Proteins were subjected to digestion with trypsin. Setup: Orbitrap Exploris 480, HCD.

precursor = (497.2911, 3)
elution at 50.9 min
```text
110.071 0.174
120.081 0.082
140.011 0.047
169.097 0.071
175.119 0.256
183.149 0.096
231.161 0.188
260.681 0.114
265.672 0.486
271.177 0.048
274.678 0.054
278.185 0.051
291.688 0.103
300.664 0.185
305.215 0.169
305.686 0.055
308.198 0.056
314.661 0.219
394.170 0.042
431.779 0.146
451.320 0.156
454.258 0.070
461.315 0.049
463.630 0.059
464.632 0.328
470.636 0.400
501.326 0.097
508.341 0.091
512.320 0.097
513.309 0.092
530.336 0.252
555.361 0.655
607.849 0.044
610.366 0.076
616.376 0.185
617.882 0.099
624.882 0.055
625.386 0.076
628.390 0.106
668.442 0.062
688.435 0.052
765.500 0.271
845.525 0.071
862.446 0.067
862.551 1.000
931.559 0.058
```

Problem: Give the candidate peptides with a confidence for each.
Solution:
  (+304.21)-RS(+79.97)PPLPAVIR 99%

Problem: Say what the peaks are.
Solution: {"169.097": "int(PA)", "175.119": "y1", "231.161": "b1++", "265.672": "b2-H3PO4++", "271.177": "y2-NH3", "278.185": "y5++", "305.215": "tag ion", "308.198": "int(PPL)", "314.661": "b2++", "431.779": "y8++", "461.315": "b1", "464.632": "precursor-H3PO4+++", "530.336": "b2-H3PO4", "555.361": "y5", "668.442": "y6", "765.500": "y7", "845.525": "y8-NH3", "862.551": "y8"}

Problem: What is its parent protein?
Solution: ATPase MORC2 (MORC2, Q9Y6X9), residues 614 to 623.